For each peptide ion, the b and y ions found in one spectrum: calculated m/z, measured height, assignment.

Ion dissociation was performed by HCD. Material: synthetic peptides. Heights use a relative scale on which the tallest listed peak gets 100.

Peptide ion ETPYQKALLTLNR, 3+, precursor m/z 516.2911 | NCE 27
1) mz:175.119; rel_int:5.0; assignment:y_1
2) mz:231.098; rel_int:11.6; assignment:b_2
3) mz:252.150; rel_int:3.6; assignment:y_4^2
4) mz:289.162; rel_int:6.9; assignment:y_2
5) mz:308.692; rel_int:4.3; assignment:y_5^2
6) mz:402.246; rel_int:16.8; assignment:y_3
7) mz:409.706; rel_int:0.8; assignment:b_7^2
8) mz:464.801; rel_int:6.0; assignment:y_8^2
9) mz:503.294; rel_int:53.5; assignment:y_4
10) mz:528.830; rel_int:6.5; assignment:y_9^2
11) mz:610.362; rel_int:15.3; assignment:y_10^2
12) mz:616.378; rel_int:34.8; assignment:y_5
13) mz:658.888; rel_int:100.0; assignment:y_11^2
14) mz:709.412; rel_int:1.6; assignment:y_12^2
15) mz:729.462; rel_int:10.3; assignment:y_6
16) mz:818.404; rel_int:1.9; assignment:b_7
17) mz:928.594; rel_int:4.8; assignment:y_8
18) mz:931.488; rel_int:1.8; assignment:b_8
19) mz:1056.652; rel_int:1.8; assignment:y_9

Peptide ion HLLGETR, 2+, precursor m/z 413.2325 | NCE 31
1) mz:175.119; rel_int:13.7; assignment:y_1
2) mz:251.150; rel_int:50.5; assignment:b_2
3) mz:276.167; rel_int:41.4; assignment:y_2
4) mz:364.234; rel_int:1.6; assignment:b_3
5) mz:405.209; rel_int:1.4; assignment:y_3
6) mz:421.256; rel_int:1.2; assignment:b_4
7) mz:462.231; rel_int:25.1; assignment:y_4
8) mz:550.298; rel_int:3.5; assignment:b_5
9) mz:575.315; rel_int:100.0; assignment:y_5
10) mz:651.346; rel_int:0.7; assignment:b_6
11) mz:688.399; rel_int:67.8; assignment:y_6

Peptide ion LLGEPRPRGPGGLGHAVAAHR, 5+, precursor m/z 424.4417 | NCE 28
1) mz:175.119; rel_int:20.0; assignment:y_1
2) mz:227.175; rel_int:9.3; assignment:b_2
3) mz:227.630; rel_int:3.0; assignment:y_4^2
4) mz:277.164; rel_int:4.0; assignment:y_5^2
5) mz:312.178; rel_int:5.9; assignment:y_2
6) mz:312.682; rel_int:12.8; assignment:y_6^2
7) mz:381.212; rel_int:7.0; assignment:y_7^2
8) mz:383.215; rel_int:22.3; assignment:y_3
9) mz:452.585; rel_int:6.9; assignment:y_14^3
10) mz:454.252; rel_int:100.0; assignment:y_4
11) mz:484.936; rel_int:37.9; assignment:y_15^3
12) mz:498.948; rel_int:5.7; assignment:b_15^3
13) mz:553.320; rel_int:64.5; assignment:y_5
14) mz:579.329; rel_int:43.2; assignment:b_18^3
15) mz:594.336; rel_int:5.0; assignment:b_12^2
16) mz:624.358; rel_int:38.8; assignment:y_6
17) mz:679.389; rel_int:9.6; assignment:b_14^2
18) mz:726.900; rel_int:9.1; assignment:y_15^2

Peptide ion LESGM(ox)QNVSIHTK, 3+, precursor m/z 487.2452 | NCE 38
1) mz:147.113; rel_int:90.2; assignment:y_1
2) mz:243.134; rel_int:50.6; assignment:b_2
3) mz:248.160; rel_int:44.0; assignment:y_2
4) mz:385.219; rel_int:72.3; assignment:y_3
5) mz:399.727; rel_int:8.3; assignment:y_7^2
6) mz:498.303; rel_int:15.6; assignment:y_4
7) mz:585.336; rel_int:100.0; assignment:y_5
8) mz:684.404; rel_int:32.6; assignment:y_6
9) mz:798.447; rel_int:25.4; assignment:y_7
10) mz:926.505; rel_int:9.3; assignment:y_8

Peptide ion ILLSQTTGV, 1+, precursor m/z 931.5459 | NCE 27
1) mz:175.108; rel_int:6.8; assignment:y_2
2) mz:227.175; rel_int:94.9; assignment:b_2
3) mz:276.155; rel_int:18.3; assignment:y_3
4) mz:340.259; rel_int:62.8; assignment:b_3
5) mz:377.203; rel_int:48.1; assignment:y_4
6) mz:427.292; rel_int:35.6; assignment:b_4
7) mz:505.262; rel_int:72.9; assignment:y_5
8) mz:555.350; rel_int:95.5; assignment:b_5
9) mz:592.294; rel_int:86.5; assignment:y_6
10) mz:656.398; rel_int:100.0; assignment:b_6
11) mz:705.378; rel_int:54.0; assignment:y_7
12) mz:757.445; rel_int:41.4; assignment:b_7
13) mz:814.467; rel_int:26.0; assignment:b_8
14) mz:818.462; rel_int:8.2; assignment:y_8

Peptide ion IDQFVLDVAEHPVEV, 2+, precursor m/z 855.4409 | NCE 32
1) mz:229.118; rel_int:43.3; assignment:b_2
2) mz:357.177; rel_int:100.0; assignment:b_3
3) mz:443.250; rel_int:45.4; assignment:y_4
4) mz:504.245; rel_int:39.6; assignment:b_4
5) mz:580.309; rel_int:30.6; assignment:y_5
6) mz:603.314; rel_int:25.2; assignment:b_5
7) mz:709.352; rel_int:11.1; assignment:y_6
8) mz:732.380; rel_int:5.5; assignment:b_13^2
9) mz:780.389; rel_int:36.5; assignment:y_7
10) mz:831.425; rel_int:3.7; assignment:b_7
11) mz:879.457; rel_int:28.8; assignment:y_8
12) mz:994.484; rel_int:50.5; assignment:y_9
13) mz:1107.568; rel_int:89.7; assignment:y_10
14) mz:1206.636; rel_int:45.1; assignment:y_11
15) mz:1353.705; rel_int:25.5; assignment:y_12
16) mz:1596.790; rel_int:2.7; assignment:y_14

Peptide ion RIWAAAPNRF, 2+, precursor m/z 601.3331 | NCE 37
1) mz:166.086; rel_int:15.0; assignment:y_1
2) mz:270.192; rel_int:7.5; assignment:b_2
3) mz:299.677; rel_int:2.1; assignment:b_5^2
4) mz:322.187; rel_int:5.8; assignment:y_2
5) mz:456.272; rel_int:5.8; assignment:b_3
6) mz:518.794; rel_int:20.4; assignment:b_9^2
7) mz:527.309; rel_int:15.3; assignment:b_4
8) mz:533.283; rel_int:17.0; assignment:y_4
9) mz:598.346; rel_int:39.7; assignment:b_5
10) mz:604.320; rel_int:15.2; assignment:y_5
11) mz:669.383; rel_int:100.0; assignment:b_6
12) mz:675.357; rel_int:22.7; assignment:y_6
13) mz:746.394; rel_int:32.7; assignment:y_7
14) mz:766.436; rel_int:2.5; assignment:b_7
15) mz:880.479; rel_int:29.7; assignment:b_8
16) mz:932.474; rel_int:63.1; assignment:y_8
17) mz:1045.558; rel_int:31.2; assignment:y_9

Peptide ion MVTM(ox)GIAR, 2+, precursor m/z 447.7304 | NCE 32
1) mz:175.119; rel_int:30.1; assignment:y_1
2) mz:231.116; rel_int:33.4; assignment:b_2
3) mz:246.156; rel_int:11.0; assignment:y_2
4) mz:282.152; rel_int:4.4; assignment:y_5^2
5) mz:332.164; rel_int:6.7; assignment:b_3
6) mz:332.676; rel_int:22.0; assignment:y_6^2
7) mz:359.240; rel_int:4.3; assignment:y_3
8) mz:416.262; rel_int:69.6; assignment:y_4
9) mz:563.297; rel_int:29.1; assignment:y_5
10) mz:664.345; rel_int:100.0; assignment:y_6
11) mz:763.413; rel_int:17.9; assignment:y_7

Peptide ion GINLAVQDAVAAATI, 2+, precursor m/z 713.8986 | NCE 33
1) mz:132.102; rel_int:45.6; assignment:y_1
2) mz:171.113; rel_int:40.8; assignment:b_2
3) mz:233.150; rel_int:93.3; assignment:y_2
4) mz:285.156; rel_int:100.0; assignment:b_3
5) mz:398.240; rel_int:49.4; assignment:b_4
6) mz:469.277; rel_int:38.9; assignment:b_5
7) mz:568.345; rel_int:24.9; assignment:b_6
8) mz:882.468; rel_int:19.2; assignment:b_9

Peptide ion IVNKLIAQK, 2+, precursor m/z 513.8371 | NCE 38
1) mz:147.113; rel_int:55.0; assignment:y_1
2) mz:213.160; rel_int:55.5; assignment:b_2
3) mz:230.150; rel_int:0.9; assignment:y_4^2
4) mz:275.171; rel_int:27.3; assignment:y_2
5) mz:327.203; rel_int:13.9; assignment:b_3
6) mz:346.208; rel_int:100.0; assignment:y_3
7) mz:350.739; rel_int:10.6; assignment:y_6^2
8) mz:407.761; rel_int:33.0; assignment:y_7^2
9) mz:455.298; rel_int:36.5; assignment:b_4
10) mz:457.295; rel_int:27.4; assignment:y_8^2
11) mz:459.293; rel_int:83.2; assignment:y_4
12) mz:568.382; rel_int:48.2; assignment:b_5
13) mz:572.377; rel_int:82.8; assignment:y_5
14) mz:681.466; rel_int:11.5; assignment:b_6
15) mz:700.472; rel_int:46.8; assignment:y_6
16) mz:752.503; rel_int:7.4; assignment:b_7
17) mz:814.515; rel_int:99.3; assignment:y_7
18) mz:880.561; rel_int:1.2; assignment:b_8
19) mz:913.583; rel_int:26.6; assignment:y_8